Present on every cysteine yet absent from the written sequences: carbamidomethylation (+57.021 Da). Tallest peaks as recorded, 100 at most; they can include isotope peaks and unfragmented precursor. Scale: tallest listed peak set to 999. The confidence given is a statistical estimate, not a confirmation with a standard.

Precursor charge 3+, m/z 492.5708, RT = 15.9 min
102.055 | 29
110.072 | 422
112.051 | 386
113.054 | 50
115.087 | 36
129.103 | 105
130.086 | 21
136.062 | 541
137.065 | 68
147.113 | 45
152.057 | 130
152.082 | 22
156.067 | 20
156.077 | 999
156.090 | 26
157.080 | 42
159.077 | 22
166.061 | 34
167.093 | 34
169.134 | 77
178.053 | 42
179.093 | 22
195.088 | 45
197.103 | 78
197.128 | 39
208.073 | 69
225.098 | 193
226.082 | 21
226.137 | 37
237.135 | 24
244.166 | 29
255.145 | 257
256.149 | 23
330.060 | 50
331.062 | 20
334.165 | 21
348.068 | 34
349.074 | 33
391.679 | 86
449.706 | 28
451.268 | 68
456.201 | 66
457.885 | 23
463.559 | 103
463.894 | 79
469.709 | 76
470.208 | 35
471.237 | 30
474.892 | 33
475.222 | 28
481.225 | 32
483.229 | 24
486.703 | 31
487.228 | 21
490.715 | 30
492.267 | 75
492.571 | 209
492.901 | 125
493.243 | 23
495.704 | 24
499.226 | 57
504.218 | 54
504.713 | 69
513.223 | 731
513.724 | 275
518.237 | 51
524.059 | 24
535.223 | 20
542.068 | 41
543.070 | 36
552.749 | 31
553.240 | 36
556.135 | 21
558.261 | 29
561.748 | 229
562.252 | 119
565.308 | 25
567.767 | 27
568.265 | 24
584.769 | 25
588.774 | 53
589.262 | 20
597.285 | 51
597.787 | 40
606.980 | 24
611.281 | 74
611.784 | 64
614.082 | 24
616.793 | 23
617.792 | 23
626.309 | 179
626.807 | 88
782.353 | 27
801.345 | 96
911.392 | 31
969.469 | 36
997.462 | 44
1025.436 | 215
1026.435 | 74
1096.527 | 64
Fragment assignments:
- y1, 156.08
- y2, 255.15
- y4, 451.27
- y4²⁺, 226.14
- y5, 565.31
- y11²⁺, 626.31
- y12³⁺, 463.56
- b2, 225.10
- b6²⁺, 334.17
- b7, 782.35
- b7²⁺, 391.68
- b8, 911.39
- b8²⁺, 456.20
- b9, 1025.44
- b9²⁺, 513.22
- b10²⁺, 561.75
- b11²⁺, 611.28
- y2-H2O, 237.14
- y11-NH3²⁺, 617.79
- b9-H2O²⁺, 504.22
- b9-NH3²⁺, 504.71
- b10-H2O²⁺, 552.75
- b10-NH3²⁺, 553.24
- a2, 197.10
- p³⁺, 492.57
- HG-CO internal, 167.09
- PV-CO internal, 169.13
- HG internal, 195.09
- PV internal, 197.13
- immonium E, 102.06
- immonium H, 110.07
- y1+i, 157.08
- y2+i, 256.15
- y12³⁺+i, 463.89
- p³⁺+i, 492.90
- b9²⁺+i, 513.72
- b10²⁺+i, 562.25
- b11²⁺+i, 611.78
- y11²⁺+i, 626.81
- b9+i, 1026.44
Call: SHGRTQDENPVVH [99%]
PTMs: none
Elemental formula: C60H94N22O22
Calculated monoisotopic mass: 1474.6913 Da
Intensity explained: 63%
Backbone bonds with an ion: 9 of 12
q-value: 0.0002
Protein's organism: Homo sapiens
Neutral mass: 1474.691 Da
Order taken from the database: G3-Q6

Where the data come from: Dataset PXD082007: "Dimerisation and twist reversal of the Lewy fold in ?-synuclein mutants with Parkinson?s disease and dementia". The sample was obtained from Homo sapiens. Recorded for this sample: material: brain; extract: sarkosyl-insoluble fraction; method: label-free LC-MS/MS, Q Exactive Plus. Peptides were generated by digestion with trypsin. The peptide ions were fragmented by HCD.